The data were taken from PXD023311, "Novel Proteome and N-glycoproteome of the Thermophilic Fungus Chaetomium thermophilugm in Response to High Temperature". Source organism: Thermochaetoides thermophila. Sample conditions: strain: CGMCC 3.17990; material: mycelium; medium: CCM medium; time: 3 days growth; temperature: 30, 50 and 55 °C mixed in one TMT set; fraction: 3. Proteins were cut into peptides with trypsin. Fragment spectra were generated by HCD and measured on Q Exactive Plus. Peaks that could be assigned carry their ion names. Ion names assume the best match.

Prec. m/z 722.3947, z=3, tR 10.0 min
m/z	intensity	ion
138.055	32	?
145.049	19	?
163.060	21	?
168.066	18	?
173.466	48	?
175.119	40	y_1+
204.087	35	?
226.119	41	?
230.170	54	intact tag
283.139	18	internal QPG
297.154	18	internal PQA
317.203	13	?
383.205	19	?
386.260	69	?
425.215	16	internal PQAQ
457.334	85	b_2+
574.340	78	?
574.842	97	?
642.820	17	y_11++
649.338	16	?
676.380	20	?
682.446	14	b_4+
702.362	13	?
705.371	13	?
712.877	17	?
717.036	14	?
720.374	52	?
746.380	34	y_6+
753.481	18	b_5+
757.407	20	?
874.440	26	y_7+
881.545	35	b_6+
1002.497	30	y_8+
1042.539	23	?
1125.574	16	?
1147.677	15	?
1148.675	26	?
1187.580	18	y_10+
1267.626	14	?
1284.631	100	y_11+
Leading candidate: VK(tmt)PQAQPGQQQSQQVER (confidence 99%)
PTMs: a TMT 6/10/11-plex tag on K2
Theoretical neutral mass: 2164.1552 Da
Mass error: +3.3 ppm
Intensity explained: 41%
Backbone bonds with an ion: 9 of 16
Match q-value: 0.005
From protein: D-arabinitol dehydrogenase-like protein (CTHT_0013330, G0S1E7)
Species: Chaetomium thermophilum
Order taken from the database: V1-K2, P3-Q4, G8-Q9, S12-E16